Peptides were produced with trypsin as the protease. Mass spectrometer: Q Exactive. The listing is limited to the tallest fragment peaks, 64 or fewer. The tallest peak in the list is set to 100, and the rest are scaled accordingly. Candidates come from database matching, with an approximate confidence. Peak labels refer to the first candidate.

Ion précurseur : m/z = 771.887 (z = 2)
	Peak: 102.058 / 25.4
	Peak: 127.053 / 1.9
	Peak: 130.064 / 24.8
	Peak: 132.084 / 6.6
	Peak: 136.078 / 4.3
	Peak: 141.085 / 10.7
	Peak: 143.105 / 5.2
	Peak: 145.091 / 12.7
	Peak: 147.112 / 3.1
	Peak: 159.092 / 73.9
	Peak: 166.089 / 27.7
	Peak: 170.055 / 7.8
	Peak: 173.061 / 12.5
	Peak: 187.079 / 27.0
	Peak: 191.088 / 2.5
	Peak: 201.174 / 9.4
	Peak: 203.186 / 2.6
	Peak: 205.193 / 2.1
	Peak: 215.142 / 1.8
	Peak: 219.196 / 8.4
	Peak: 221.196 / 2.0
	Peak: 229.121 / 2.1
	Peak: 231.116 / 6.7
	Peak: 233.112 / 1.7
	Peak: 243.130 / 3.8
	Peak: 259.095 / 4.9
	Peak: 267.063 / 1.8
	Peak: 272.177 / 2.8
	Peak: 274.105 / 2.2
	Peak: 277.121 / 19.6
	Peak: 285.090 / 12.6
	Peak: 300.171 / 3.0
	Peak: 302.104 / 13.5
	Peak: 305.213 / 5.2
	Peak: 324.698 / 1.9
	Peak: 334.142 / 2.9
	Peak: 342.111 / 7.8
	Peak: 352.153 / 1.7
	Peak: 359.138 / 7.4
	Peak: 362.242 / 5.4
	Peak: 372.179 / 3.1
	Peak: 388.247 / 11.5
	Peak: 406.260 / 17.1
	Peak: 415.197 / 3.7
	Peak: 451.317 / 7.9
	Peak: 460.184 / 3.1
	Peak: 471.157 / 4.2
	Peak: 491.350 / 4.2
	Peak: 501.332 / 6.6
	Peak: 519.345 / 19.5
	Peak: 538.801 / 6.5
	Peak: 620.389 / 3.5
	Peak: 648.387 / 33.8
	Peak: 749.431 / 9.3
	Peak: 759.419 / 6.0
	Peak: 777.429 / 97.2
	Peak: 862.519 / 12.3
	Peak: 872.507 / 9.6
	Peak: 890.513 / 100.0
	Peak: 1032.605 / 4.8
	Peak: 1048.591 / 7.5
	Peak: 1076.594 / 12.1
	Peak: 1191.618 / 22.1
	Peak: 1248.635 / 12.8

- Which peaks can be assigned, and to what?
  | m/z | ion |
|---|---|
| 890.513 | b5+ |
| 777.429 | b4+ |
| 159.092 | immonium W |
| 648.387 | b3+ |
| 166.089 | y1+ |
| 1191.618 | b7+ |
| 277.121 | y2-H2O+ |
| 519.345 | b2+ |
| 406.260 | b1+ |
| 1248.635 | b8+ |
| 862.519 | a5+ |
| 1076.594 | b6+ |
| 872.507 | b5-H2O+ |
| 749.431 | a4+ |
| 1048.591 | a6+ |
| 359.138 | WDG internal |
| 501.332 | b2-H2O+ |
| 759.419 | b4-H2O+ |
| 305.213 | intact tag |
| 259.095 | EE internal |
| 491.350 | a2+ |
| 415.197 | LWD internal |
| 620.389 | a3+ |
| 372.179 | IEE internal |
| 300.171 | LW internal |
| 334.142 | y3-H2O+ |
| 272.177 | LW-CO internal |
| 352.153 | y3+ |

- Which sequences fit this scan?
  [+304.2054]-TIEELWDGEF (almost certain)

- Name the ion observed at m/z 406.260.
  The identity of the m/z 406.260 peak is b1+: the first residue (T), charge 1+.

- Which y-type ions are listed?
  y1 and y3.

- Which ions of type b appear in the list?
  b1, b2, b3, b4, b5, b6, b7 and b8.